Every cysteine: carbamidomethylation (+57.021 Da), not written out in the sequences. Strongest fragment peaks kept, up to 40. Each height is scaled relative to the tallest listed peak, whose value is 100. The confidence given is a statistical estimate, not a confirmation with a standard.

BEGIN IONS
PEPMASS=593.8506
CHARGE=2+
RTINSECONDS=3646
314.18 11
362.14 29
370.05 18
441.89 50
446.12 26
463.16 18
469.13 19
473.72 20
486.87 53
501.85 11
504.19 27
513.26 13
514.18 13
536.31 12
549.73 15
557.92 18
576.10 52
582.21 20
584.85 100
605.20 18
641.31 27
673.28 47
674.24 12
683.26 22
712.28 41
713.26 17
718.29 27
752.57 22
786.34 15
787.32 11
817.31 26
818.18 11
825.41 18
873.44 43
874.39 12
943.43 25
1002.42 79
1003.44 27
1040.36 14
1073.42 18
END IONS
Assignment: DVFLAQIRPK
Confidence: almost certain, 99%
Chemical formula: C55H91N15O14 | Calculated mass: 1185.6870 Da | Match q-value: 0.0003 | From protein: Lipopolysaccharide export system permease protein LptF (lptF, P0AFA0) | Position in protein: 171-180 | Taxon: Escherichia coli | Residues the ladder does not order: I7-R8
Peaks accounted for: 584.85 is prec-H2O++ | 486.87 is y8++ | 712.28 is y6 | 362.14 is b3 | 641.31 is y5 | 943.43 is b8 | 825.41 is y7 | 713.26 is y6 isotope | 1040.36 is b9 | 513.26 is y4 | 536.31 is y9++

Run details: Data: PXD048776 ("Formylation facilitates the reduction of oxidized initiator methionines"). The sample is from Escherichia coli. The study asks how formylation or acetylation of initiator methionines affects their oxidation and their enzymatic reduction by methionine sulfoxide reductases. These two runs appear to be in vitro assays of a formylated MobB N-terminal substrate reduced by MsrA or by MsrB. The sample: method: C18 nanoLC, Orbitrap Fusion Lumos, positive mode, DDA CID. Protease used: trypsin. These are CID spectra. The fragment scans are low resolution (about ±0.5 m/z).